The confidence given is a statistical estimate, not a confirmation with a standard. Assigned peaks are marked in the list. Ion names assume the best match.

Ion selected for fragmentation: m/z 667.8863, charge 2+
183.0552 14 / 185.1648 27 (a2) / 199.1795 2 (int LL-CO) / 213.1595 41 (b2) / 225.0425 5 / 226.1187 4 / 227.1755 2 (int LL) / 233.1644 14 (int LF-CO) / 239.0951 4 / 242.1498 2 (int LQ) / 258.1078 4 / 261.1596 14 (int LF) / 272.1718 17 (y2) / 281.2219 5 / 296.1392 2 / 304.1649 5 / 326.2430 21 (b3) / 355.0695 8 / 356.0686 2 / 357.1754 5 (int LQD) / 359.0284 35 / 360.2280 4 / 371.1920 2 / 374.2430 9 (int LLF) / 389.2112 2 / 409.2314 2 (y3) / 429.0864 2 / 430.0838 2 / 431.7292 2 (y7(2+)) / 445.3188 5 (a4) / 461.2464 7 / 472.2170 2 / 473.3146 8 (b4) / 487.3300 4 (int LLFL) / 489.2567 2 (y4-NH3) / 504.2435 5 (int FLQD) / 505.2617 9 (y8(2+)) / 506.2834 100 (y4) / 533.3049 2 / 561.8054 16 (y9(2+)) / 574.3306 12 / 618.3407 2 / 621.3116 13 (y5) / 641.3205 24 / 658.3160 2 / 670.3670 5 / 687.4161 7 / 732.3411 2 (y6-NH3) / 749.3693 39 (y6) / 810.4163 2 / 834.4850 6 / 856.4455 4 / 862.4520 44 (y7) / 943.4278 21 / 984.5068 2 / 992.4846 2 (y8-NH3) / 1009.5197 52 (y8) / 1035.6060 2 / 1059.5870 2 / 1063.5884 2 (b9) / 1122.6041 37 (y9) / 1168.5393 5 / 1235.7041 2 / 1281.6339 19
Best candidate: VLLFLQDPHPR
Assignment confidence: 99%
Not ruled out: none found
Chemical formula: C63H99N17O15; Matched intensity: 69%; Cleavages seen: 8 of 10; Neutral mass: 1333.758 Da; Order taken from the database: V1-L2, P10-R11

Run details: The sample is from Homo sapiens. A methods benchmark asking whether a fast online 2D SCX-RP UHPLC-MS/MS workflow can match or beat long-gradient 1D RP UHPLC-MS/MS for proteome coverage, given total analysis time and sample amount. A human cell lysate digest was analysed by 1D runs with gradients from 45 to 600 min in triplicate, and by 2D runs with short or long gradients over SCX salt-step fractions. Recorded for this sample: run type: fraction series; material: cell lysate tryptic digest; method: 2D SCX-RP UHPLC-MS/MS, long gradients; fraction: SCX 100 mM salt step. Peptides were fragmented with HCD.